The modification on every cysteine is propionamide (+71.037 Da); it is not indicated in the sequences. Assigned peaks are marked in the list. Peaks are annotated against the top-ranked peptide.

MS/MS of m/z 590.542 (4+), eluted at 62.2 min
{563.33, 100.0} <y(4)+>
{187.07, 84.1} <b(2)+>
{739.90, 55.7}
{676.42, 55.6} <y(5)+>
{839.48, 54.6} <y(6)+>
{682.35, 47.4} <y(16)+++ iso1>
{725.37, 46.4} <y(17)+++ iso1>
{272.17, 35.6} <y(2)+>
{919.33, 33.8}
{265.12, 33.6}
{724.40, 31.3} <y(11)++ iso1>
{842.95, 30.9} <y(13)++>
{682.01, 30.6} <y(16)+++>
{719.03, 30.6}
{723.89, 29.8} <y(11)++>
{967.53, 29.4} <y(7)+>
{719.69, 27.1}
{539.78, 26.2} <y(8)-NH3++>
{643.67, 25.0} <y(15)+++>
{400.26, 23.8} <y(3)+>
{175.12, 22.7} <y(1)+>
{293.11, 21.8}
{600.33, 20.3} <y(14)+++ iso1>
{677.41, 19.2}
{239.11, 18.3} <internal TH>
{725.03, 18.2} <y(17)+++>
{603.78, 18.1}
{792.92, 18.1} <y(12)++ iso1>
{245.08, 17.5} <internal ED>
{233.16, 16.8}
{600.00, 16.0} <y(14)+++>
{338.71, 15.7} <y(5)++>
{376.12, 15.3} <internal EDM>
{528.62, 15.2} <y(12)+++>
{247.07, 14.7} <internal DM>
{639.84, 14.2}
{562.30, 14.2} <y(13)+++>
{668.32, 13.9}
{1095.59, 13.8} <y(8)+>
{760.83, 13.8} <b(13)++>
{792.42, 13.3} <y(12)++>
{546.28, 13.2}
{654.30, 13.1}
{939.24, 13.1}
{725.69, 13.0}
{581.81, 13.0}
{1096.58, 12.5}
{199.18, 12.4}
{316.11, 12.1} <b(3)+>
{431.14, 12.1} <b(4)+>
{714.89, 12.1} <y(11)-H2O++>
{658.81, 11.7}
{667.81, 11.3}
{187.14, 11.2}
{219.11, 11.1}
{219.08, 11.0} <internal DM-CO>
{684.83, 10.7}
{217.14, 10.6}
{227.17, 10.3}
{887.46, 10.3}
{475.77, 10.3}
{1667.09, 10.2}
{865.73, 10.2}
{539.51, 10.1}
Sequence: DAEDMITHHTLQQYLYKPR, probability 99%
Molecular formula: C104H159N29O32S
Calculated mass: 2358.1427 Da
Bonds covered: 15 of 18
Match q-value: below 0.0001
Protein's organism: Bos taurus

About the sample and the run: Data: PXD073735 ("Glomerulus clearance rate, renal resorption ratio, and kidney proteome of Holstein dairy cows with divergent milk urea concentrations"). The sample under study is from Bos taurus. Recorded for this sample: strain: German Holstein; material: kidney cortex and medulla; medium: total mixed ration, 15% crude protein. Proteolysis was carried out with trypsin. For these measurements the instrument was Q Exactive HF.